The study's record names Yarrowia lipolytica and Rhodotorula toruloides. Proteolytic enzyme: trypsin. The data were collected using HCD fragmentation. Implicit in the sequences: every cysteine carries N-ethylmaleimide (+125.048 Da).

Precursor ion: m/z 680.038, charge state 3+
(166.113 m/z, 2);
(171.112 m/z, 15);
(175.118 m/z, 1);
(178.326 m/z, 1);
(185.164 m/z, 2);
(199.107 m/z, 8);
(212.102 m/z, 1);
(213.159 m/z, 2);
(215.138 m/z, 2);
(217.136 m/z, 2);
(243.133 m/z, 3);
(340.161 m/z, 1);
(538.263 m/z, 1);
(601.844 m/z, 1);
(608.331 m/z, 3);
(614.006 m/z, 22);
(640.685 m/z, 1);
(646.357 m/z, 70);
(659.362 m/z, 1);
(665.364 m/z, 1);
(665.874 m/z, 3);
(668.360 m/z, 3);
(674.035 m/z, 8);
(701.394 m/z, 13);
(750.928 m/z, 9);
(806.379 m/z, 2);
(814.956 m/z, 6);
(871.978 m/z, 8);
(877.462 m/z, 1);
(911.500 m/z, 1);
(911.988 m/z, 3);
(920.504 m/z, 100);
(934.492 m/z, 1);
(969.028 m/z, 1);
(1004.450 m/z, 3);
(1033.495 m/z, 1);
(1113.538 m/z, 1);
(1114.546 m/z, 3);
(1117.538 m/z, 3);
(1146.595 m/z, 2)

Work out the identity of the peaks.
y1 +R at 175.118, y2^2 +R at 166.113, y11^2 at 601.844, y12^2 +Q at 665.874, y13^2 +A at 701.394, y14^2 +V at 750.928, y15^2 +Q at 814.956, y16^2 +N at 871.978, y17^2 +P at 920.504, y17^3 at 614.006, y18^2 +P at 969.028, y18^3 at 646.357, b2 +TP at 199.107, b5 +PNQ at 538.263, y17-H2O^2 at 911.500, y17-NH3^2 at 911.988, b12-H2O at 1146.595, a2 at 171.112, p-H2O^3 at 674.035, int VL-CO at 185.164, int PN at 212.102, int VL at 213.159, int LT at 215.138, int PNQ at 340.161

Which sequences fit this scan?
TPPNQVAQSALGVLTTERR
Certainty: 99%
Other contenders: none found